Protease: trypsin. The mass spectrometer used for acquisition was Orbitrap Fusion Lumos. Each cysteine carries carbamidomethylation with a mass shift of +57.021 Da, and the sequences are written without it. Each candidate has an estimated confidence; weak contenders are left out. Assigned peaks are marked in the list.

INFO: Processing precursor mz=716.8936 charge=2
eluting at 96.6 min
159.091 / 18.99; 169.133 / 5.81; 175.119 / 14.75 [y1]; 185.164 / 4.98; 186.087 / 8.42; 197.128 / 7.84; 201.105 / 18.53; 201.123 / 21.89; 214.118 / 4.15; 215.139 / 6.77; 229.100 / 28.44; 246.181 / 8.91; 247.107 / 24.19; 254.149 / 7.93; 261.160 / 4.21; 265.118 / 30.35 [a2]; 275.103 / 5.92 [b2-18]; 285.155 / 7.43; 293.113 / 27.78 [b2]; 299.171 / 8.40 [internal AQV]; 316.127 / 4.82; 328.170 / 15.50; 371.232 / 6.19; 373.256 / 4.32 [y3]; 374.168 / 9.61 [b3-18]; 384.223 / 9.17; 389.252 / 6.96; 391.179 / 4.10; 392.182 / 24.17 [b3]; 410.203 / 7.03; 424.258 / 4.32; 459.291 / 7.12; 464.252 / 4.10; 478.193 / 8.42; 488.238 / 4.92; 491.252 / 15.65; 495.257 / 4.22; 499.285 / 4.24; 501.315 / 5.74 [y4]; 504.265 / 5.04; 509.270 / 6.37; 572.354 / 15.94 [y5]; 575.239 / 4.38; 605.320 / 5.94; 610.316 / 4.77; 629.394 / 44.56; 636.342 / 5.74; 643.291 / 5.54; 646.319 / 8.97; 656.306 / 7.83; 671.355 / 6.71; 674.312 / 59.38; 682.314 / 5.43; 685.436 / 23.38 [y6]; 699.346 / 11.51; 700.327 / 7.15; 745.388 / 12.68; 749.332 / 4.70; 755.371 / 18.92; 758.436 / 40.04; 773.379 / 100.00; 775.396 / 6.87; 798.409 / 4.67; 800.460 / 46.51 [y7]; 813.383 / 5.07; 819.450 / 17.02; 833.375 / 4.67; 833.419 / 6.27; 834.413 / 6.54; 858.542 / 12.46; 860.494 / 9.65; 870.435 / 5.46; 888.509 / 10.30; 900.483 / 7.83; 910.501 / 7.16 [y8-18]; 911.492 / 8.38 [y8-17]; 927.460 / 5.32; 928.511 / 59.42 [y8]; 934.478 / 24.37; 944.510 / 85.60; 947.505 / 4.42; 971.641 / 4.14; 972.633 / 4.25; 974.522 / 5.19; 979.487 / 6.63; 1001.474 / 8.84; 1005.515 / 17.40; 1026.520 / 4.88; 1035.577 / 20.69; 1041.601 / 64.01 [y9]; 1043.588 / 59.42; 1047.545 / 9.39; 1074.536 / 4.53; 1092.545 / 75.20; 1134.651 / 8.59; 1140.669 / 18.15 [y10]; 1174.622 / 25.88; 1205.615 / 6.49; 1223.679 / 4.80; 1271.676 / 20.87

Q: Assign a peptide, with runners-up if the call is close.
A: EYVLQDLAQVVR
Confidence: 99%

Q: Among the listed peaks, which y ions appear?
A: y1, y3, y4, y5, y6, y7, y8, y9 and y10.